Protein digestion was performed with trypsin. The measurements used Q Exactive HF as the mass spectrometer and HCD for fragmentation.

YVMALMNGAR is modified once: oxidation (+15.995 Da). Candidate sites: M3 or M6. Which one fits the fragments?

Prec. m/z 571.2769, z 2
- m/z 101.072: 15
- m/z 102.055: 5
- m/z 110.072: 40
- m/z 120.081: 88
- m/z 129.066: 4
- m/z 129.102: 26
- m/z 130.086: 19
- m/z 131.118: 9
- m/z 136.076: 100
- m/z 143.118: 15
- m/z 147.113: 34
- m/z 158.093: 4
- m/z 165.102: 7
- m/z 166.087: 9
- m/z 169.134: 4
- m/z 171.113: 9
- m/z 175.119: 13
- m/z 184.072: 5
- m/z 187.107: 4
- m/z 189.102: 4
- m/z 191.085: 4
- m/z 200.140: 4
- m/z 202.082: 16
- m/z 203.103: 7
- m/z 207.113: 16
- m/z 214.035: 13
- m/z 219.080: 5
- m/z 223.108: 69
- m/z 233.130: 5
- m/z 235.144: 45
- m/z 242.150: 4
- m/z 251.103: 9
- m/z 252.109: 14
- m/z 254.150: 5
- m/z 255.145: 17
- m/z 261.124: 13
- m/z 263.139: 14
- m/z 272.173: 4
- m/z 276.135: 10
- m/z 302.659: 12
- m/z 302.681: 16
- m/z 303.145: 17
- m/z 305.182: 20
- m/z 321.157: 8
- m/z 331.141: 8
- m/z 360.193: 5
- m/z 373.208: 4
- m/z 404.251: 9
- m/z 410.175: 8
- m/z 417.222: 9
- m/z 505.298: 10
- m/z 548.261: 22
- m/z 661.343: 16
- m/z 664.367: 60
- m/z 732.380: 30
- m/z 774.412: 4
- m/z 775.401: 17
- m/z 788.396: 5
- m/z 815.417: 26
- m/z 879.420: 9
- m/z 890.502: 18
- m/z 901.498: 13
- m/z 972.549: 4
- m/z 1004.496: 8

YVM(+15.99)ALMNGAR, modified at M3. Placement on M3 fits y5 at 548.261, y6 at 661.343 and y7 at 732.380; placement on M6 does not.

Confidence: 0.90
Fragment ions:
175.119	y1
417.222	y4
548.261	y5
661.343	y6
732.380	y7
879.420	y8
263.139	b2
410.175	b3
158.093	y1-17
815.417	y8-64
235.144	a2
136.076	imm Y